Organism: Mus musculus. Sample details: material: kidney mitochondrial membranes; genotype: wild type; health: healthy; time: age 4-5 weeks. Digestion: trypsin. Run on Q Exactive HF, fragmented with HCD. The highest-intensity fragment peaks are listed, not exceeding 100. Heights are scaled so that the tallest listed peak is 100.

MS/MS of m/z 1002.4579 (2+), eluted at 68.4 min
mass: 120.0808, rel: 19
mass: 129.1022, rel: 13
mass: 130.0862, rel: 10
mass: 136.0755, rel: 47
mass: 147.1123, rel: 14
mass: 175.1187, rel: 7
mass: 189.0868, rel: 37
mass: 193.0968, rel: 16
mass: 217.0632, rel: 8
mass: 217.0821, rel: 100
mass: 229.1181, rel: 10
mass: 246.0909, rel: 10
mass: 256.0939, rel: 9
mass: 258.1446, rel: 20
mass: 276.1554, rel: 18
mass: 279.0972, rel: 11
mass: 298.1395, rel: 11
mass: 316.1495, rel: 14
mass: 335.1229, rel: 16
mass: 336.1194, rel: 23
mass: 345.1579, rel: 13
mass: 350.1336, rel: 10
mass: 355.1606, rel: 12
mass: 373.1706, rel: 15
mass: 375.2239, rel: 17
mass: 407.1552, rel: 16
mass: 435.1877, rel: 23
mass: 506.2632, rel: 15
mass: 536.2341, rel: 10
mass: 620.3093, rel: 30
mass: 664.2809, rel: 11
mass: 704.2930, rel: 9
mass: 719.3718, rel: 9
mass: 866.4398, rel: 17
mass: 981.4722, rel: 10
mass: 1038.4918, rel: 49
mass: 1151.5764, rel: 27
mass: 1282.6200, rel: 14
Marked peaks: b(2) 217.0821 | y(9) 1038.4918 | immonium Y 136.0755 | a(2) 189.0868 | y(5) 620.3093 | y(10) 1151.5764 | VGYD internal 435.1877 | GYD internal 336.1194 | y(2)-H2O 258.1446 | immonium F 120.0808 | y(2) 276.1554 | y(7) 866.4398 | y(3) 375.2239 | GYDA internal 407.1552 | b(4) 373.1706 | y(4) 506.2632 | y(1) 147.1123 | y(11) 1282.6200 | b(3) 316.1495 | y(1)-H2O 129.1022 | VNM internal 345.1579 | b(4)-H2O 355.1606 | YD internal 279.0972 | b(3)-H2O 298.1395 | y(8) 981.4722 | b(5) 536.2341 | YDA internal 350.1336 | NM internal 246.0909 | y(1)-NH3 130.0862 | EV internal 229.1181 | b(7)-H2O 704.2930 | y(6) 719.3718
What it could be:
#1 SEVGYDAMLGDFVNMVEK - almost certain
Formula: C87H134N20O30S2 | Mass error: -0.2 ppm | Intensity explained: 91% | Bond coverage: 15 of 17 | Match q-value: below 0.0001 | Taxon: Mus musculus | Neutral mass: 2002.901 Da | Residues the ladder does not order: S1-E2, D6-A7